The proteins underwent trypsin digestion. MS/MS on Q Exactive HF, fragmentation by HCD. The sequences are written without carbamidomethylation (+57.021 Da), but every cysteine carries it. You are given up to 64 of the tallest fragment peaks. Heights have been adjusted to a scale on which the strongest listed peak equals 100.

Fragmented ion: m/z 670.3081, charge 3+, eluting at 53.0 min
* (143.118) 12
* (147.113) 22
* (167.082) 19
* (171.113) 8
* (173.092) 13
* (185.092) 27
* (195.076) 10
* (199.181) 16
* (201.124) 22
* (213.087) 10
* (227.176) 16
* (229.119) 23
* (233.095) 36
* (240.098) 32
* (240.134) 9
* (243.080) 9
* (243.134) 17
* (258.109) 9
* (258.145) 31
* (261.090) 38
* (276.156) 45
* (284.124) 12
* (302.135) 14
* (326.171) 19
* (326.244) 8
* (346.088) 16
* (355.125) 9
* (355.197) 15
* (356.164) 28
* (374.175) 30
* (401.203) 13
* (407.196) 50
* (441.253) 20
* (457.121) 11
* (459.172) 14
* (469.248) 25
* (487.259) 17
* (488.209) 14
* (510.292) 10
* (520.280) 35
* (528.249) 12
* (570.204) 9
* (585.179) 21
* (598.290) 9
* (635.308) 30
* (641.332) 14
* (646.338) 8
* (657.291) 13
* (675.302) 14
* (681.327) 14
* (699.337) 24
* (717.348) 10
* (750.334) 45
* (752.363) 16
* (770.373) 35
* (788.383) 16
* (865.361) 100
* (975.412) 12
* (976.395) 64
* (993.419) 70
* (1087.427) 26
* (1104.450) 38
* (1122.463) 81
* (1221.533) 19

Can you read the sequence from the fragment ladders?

Precursor at m/z 670.3081 and 3+, hence neutral mass 2007.902 Da.

y series, read from the C-terminus, starting from water plus a proton (19.018):
y1 147.113: +128.095 = K
y2 276.156: +129.043 = E
y3 407.196: +131.040 = M
y4 520.280: +113.084 = L/I
y5 635.308: +115.028 = D
y6 750.334: +115.026 = D
y7 865.361: +115.027 = D
y8 993.419: +128.058 = Q
y9 1122.463: +129.044 = E
y10 1221.533: +99.070 = V
What is left from the last y ion to MH+: 787.38 = a gap that this step does not resolve

b ladder (N-terminus first), start = proton (1.007):
b2 261.090: +260.083 = a mass that would fit E + M
b3 374.175: +113.085 = L/I
b4 487.259: +113.084 = L/I
b6 717.348: +230.089 = a mass that would fit E + T, or M + V
b7 788.383: +71.035 = A

Putting the steps together: (260.083 Da)LL(230.089 Da)AVEQDDDLMEK. This is not a full sequence. Mass does not tell L from I, so L stands for either.

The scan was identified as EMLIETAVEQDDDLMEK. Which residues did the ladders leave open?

Gap 260.083 -> EM (260.083)
Gap 230.089 -> ET (230.090)
Calculated mass 2007.902 Da; observed 2007.902 Da.

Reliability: 99%
Assignments: 143.118 int(AV-CO), 147.113 y(1), 171.113 int(AV), 173.092 int(TA), 199.181 int(LI-CO), 201.124 int(VE-CO), 227.176 int(LI), 229.119 int(VE), 233.095 a(2), 240.098 int(EQ-H2O), 243.080 b(2)-H2O, 243.134 int(IE), 258.109 int(EQ), 258.145 y(2)-H2O, 261.090 b(2), 276.156 y(2), 284.124 int(ETA-H2O), 302.135 int(ETA), 346.088 int(DDD), 356.164 b(3)-H2O, 374.175 b(3), 401.203 int(ETAV), 407.196 y(3), 459.172 int(DDDL), 469.248 b(4)-H2O, 487.259 b(4), 488.209 y(8)-H2O 2+, 520.280 y(4), 598.290 b(5)-H2O, 635.308 y(5), 699.337 b(6)-H2O, 717.348 b(6), 750.334 y(6), 770.373 b(7)-H2O, 788.383 b(7), 865.361 y(7), 975.412 y(8)-H2O, 976.395 y(8)-NH3, 993.419 y(8), 1104.450 y(9)-H2O, 1122.463 y(9), 1221.533 y(10)